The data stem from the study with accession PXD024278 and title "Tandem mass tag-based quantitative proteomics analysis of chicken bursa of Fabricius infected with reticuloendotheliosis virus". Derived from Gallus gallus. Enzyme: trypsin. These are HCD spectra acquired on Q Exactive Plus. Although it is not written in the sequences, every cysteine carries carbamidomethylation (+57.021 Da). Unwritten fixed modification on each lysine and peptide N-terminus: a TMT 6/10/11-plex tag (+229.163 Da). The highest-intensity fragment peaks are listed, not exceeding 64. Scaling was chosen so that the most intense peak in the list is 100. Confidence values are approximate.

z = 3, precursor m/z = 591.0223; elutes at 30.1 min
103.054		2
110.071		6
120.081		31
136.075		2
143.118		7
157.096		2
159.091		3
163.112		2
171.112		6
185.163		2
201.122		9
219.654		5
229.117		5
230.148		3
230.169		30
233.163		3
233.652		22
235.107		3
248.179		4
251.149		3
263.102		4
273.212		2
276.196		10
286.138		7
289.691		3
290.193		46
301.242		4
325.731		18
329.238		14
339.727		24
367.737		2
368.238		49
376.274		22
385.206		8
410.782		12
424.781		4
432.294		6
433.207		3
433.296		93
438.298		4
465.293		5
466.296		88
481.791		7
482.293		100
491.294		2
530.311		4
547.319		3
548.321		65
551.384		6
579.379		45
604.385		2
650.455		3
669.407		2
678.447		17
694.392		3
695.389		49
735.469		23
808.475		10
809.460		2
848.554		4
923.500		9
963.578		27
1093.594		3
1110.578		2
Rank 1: VHLVGIDIFN(+0.98)GK, 99%
Modifications: deamidation on N10; Chemical formula: C77[13C]8H137N17[15N]2O21; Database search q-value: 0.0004; Observed mass: 1770.045 Da
Ion assignments: b(7)++ at 482.293, y(2) at 433.296, b(2) at 466.296, y(3) at 548.321, b(5)++ at 368.238, y(4) at 695.389, b(3)++ at 290.193, b(3) at 579.379, imm(F) at 120.081, cleaved tag at 230.169, b(7) at 963.578, b(4)++ at 339.727, b(5) at 735.469, y(1) at 376.274, b(2)++ at 233.652, b(4) at 678.447, b(1) at 329.238, y(5) at 808.475, int ID-CO at 201.122, y(6) at 923.500, int VGID at 385.206, int GI-CO at 143.118, int GID at 286.138, imm(H) at 110.071, int GI at 171.112, a(3) at 551.384, int ID at 229.117, a(2) at 438.298, b(6)++ at 424.781, a(1) at 301.242, b(6) at 848.554, int FN(+0.98) at 263.102, y(3)-H2O at 530.311, int FN(+0.98)-CO at 235.107, int HL at 251.149, int IFN(+0.98)G at 433.207, a(4) at 650.455, int VG at 157.096